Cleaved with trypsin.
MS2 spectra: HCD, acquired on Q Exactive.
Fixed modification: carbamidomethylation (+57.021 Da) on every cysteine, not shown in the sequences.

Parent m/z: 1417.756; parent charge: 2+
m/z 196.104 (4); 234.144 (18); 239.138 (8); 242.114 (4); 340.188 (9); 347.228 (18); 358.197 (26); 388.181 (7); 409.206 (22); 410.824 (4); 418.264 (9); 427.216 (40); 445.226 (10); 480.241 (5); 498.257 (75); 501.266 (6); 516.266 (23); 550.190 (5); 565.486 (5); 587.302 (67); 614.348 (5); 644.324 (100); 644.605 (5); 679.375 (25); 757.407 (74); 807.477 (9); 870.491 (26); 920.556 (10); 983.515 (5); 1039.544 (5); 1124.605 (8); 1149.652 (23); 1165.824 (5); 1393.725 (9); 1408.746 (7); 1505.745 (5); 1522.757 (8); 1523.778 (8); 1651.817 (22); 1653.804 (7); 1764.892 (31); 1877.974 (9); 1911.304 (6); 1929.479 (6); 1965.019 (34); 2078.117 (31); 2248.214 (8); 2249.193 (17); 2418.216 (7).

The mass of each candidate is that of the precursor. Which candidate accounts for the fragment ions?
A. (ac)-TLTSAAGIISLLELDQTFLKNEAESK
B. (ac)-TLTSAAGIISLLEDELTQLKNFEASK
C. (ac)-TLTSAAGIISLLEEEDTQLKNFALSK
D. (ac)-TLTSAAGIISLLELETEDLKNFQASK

Choose C, (ac)-TLTSAAGIISLLEEEDTQLKNFALSK.

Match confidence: 99%
Fragment matches:
644.324,b7
498.257,b5-H2O
757.407,b8
587.302,b6
427.216,b4-H2O
1965.019,y17
2078.117,y18
1764.892,y15
870.491,b9
358.197,b3
679.375,y6
516.266,b5
1149.652,y10
1651.817,y14
234.144,y2
347.228,y3
920.556,y8
445.226,b4
807.477,y7
418.264,y4
340.188,b3-H2O
1393.725,y12
1877.974,y16
239.138,b2-H2O
1124.605,y20 2+
1522.757,y13
2248.214,y20
1408.746,prec-H2O 2+
1039.544,y18 2+
1505.745,y13-NH3